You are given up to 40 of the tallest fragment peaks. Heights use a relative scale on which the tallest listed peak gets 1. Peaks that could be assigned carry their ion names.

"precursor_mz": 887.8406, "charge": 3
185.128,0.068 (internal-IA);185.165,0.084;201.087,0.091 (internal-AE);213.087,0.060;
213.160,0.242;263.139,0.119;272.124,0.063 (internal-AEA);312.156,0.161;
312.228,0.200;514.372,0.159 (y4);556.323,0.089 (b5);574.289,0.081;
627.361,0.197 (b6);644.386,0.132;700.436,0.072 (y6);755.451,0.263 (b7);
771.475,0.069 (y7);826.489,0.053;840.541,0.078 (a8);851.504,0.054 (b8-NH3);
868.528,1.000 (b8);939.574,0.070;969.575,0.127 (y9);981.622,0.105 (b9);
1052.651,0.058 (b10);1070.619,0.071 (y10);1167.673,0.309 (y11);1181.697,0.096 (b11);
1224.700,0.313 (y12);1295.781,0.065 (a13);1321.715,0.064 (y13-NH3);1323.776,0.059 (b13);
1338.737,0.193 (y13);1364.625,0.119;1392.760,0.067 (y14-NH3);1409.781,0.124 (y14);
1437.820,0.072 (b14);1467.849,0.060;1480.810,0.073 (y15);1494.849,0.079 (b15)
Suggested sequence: ASRIQAKIIAEAANGPTTPAADRILL
Confidence: 99%
Other candidates: none
Modifications: none
Formula: C116H201N35O36
Calculated mass: 2660.4973 Da
Explained intensity: 75%
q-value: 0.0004
Source protein: Glutamate dehydrogenase (gdh-1, Q23621)
Protein positions: 373-398
Protein's organism: Caenorhabditis elegans
Measured neutral mass: 2660.500 Da
Order not shown by the fragments: A1-Q5, T18-P19, A21-D22, R23-L26

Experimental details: The specimen is from Caenorhabditis elegans. enzyme=chymotrypsin.